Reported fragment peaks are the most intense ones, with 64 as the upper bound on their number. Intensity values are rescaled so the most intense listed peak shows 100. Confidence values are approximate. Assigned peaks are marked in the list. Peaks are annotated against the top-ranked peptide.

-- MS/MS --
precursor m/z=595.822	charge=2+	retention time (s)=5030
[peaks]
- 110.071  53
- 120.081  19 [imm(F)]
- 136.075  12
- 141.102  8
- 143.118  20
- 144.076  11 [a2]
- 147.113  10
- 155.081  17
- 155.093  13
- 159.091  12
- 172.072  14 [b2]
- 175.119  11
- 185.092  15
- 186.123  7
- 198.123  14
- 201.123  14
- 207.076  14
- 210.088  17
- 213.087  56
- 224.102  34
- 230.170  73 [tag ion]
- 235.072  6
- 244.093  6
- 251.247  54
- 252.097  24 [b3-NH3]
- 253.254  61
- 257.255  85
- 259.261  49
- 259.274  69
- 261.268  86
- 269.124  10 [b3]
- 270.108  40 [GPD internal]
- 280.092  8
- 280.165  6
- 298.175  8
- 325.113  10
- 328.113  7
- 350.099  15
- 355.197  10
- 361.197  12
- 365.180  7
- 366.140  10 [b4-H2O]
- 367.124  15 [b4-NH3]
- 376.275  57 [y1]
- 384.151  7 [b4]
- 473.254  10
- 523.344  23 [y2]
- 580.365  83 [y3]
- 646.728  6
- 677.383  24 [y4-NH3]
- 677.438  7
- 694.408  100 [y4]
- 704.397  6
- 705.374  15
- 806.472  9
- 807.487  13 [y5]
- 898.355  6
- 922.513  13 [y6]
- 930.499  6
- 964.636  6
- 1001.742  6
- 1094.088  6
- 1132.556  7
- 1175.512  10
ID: NGPDINGFK(tmt)
Assignment confidence: 99%
Molecular formula: C50[13C]4H84N13[15N]O16; Theoretical neutral mass: 1189.6294 Da; Explained intensity: 37%; Bond coverage: 7 of 8; Source protein: Link domain-containing protein (MGAL_10B058414, A0A8B6BRW7); Species: Mytilus galloprovincialis; Observed mass: 1189.629 Da

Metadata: The biological material was derived from Mytilus galloprovincialis. Recorded for this sample: run type: fraction series; material: hemocytes; tmt mix: 5 control and 5 Vibrio splendidus infected pools; fraction: high pH fraction 3. Digestion of the proteins employed trypsin. Source instrument: LTQ Orbitrap Elite.